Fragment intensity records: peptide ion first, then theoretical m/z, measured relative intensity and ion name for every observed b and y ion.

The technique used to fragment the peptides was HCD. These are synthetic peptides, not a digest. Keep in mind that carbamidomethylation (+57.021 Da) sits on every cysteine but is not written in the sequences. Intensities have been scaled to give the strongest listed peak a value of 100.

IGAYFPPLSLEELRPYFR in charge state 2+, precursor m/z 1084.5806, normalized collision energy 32
171.113 8 b2
175.119 25 y1
242.150 22 b3
405.213 9 b4
552.282 5 b5
582.303 29 y4
649.334 3 b6
655.349 3 y10++
738.405 3 y5
760.417 4 y12++
808.943 100 y13++
851.489 17 y6
859.471 2 b8
882.478 19 y14++
946.503 2 b9
964.009 5 y15++
980.531 9 y7
999.528 5 y16++
1028.039 5 y17++
1109.574 3 y8
1222.658 4 y9
1309.690 5 y10
1317.672 3 b12
1586.858 7 b14
1616.880 23 y13
1994.042 4 b17

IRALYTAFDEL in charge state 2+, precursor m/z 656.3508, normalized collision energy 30
132.102 20 y1
261.145 11 y2
270.192 4 b2
341.230 3 b3
359.716 2 b6++
376.171 8 y3
395.235 6 b7++
454.314 16 b4
468.769 2 b8++
523.240 5 y4
526.282 7 b9++
590.803 2 b10++
594.277 1 y5
617.377 32 b5
718.425 32 b6
789.462 100 b7
936.530 54 b8
1051.557 88 b9
1180.600 35 b10

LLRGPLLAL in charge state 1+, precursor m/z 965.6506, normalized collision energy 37
227.175 10 b2
383.277 37 b3
440.298 6 b4
526.360 4 y5
650.435 5 b6
739.482 7 y7
763.519 5 b7
834.556 7 b8
852.567 100 y8

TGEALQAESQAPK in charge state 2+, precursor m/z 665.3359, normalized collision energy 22
147.113 2 y1
159.076 9 b2
244.166 45 y2
288.119 29 b3
315.203 23 y3
359.156 40 b4
429.719 2 y8++
443.261 6 y4
472.240 48 b5
486.261 4 y9++
521.780 5 y10++
530.293 27 y5
586.301 13 y11++
600.299 31 b6
614.812 5 y12++
659.336 41 y6
671.336 18 b7
730.373 83 y7
800.378 13 b8
858.432 100 y8
887.411 3 b9
971.516 42 y9
1015.469 10 b10
1042.553 27 y10
1086.506 27 b11
1171.595 2 y11

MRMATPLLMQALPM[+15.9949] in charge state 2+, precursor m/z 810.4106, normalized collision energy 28
166.053 4 y1
263.106 100 y2
376.190 5 y3
457.751 4 b8++
490.226 2 b4
523.271 5 b9++
587.301 7 b10++
591.274 9 b5
622.819 18 b11++
679.361 1 b12++
801.411 4 b7
914.495 10 b8
1029.547 2 y9
1045.536 5 b9
1173.594 2 b10
1244.631 7 b11
1357.715 47 b12

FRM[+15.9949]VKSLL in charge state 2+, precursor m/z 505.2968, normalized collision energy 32
132.102 30 y1
245.186 50 y2
304.177 14 b2
332.218 5 y3
339.691 22 b5++
383.207 84 b6++
439.749 62 b7++
451.212 14 b3
460.313 13 y4
550.281 58 b4
559.381 3 y5
678.376 100 b5
706.417 3 y6
765.408 45 b6
878.492 12 b7

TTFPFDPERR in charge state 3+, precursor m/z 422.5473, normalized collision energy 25
166.114 1 y2++
203.103 14 b2
279.161 35 y4++
331.220 5 y2
336.675 1 y5++
410.209 5 y6++
458.735 97 y7++
532.270 100 y8++
557.315 12 y4
582.793 18 y9++

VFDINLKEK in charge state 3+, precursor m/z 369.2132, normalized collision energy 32
147.113 23 y1
247.144 4 b2
276.155 36 y2
316.192 4 y5++
362.171 5 b3
372.734 9 y6++
404.250 67 y3
430.248 9 y7++
503.782 4 y8++
517.334 48 y4
631.377 100 y5
744.461 39 y6
859.488 42 y7